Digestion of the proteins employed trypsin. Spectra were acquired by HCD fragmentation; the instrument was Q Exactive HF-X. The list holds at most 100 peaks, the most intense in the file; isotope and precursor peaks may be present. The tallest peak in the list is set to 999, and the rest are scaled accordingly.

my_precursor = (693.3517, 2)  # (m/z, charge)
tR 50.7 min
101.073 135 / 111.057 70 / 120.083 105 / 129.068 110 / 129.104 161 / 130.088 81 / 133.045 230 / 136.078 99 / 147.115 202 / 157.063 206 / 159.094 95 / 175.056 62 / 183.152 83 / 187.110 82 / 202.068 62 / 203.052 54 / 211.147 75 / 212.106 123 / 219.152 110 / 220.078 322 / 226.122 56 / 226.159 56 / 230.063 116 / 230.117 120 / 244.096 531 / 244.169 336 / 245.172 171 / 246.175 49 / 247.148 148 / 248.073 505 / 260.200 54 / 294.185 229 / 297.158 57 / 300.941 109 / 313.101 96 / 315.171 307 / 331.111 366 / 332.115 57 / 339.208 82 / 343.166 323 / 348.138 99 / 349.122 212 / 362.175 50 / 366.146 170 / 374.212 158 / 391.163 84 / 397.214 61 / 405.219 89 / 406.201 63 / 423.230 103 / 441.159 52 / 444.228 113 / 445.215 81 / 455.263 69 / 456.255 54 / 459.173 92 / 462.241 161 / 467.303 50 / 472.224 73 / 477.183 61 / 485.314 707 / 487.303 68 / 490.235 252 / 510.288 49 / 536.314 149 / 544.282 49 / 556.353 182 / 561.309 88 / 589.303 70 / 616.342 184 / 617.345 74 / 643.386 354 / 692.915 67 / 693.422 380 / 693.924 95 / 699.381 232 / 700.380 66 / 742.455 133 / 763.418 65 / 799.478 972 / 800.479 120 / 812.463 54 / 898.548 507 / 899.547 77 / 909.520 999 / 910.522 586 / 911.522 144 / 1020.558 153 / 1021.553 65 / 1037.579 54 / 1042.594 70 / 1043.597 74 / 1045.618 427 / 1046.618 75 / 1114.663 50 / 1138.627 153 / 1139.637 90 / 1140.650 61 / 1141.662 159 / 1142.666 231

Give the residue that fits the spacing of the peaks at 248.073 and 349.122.
The spacing comes out at 101.049. That corresponds to threonine (T), residue mass 101.048.

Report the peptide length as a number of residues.
It contains 11 residues.

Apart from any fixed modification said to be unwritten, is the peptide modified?
Yes, the following: carbamidomethylation on C1.

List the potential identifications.
C(cam)STQPIYLEFK
Chance of being right: 0.99

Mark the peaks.
- 909.520: y7
- 910.522: y7 isotope
- 248.073: b2
- 331.111: b3-18
- 220.078: a2
- 699.381: y5
- 133.045: a1
- 294.185: y2
- 349.122: b3
- 147.115: y1
- 616.342: PIYLE internal
- 129.104: y1-18
- 374.212: PIY internal
- 1138.627: y9
- 1020.558: y8-17
- 536.314: y4
- 911.522: y7 2nd isotope
- 101.073: imm. Q
- 230.063: b2-18
- 120.083: imm. F
- 423.230: y3
- 136.078: imm. Y
- 459.173: b4-18
- 1139.637: y9 isotope
- 405.219: y3-18
- 561.309: y9-17^2
- 339.208: QPI internal
- 130.088: y1-17
- 617.345: PIYLE internal isotope
- 455.263: y7^2
- 700.380: y5 isotope
- 1021.553: y8-17 isotope
- 406.201: y3-17
- 1140.650: y9 2nd isotope
- 477.183: b4
- 332.115: b3-18 isotope
- 812.463: y6
- 1037.579: y8
- 510.288: y8-18^2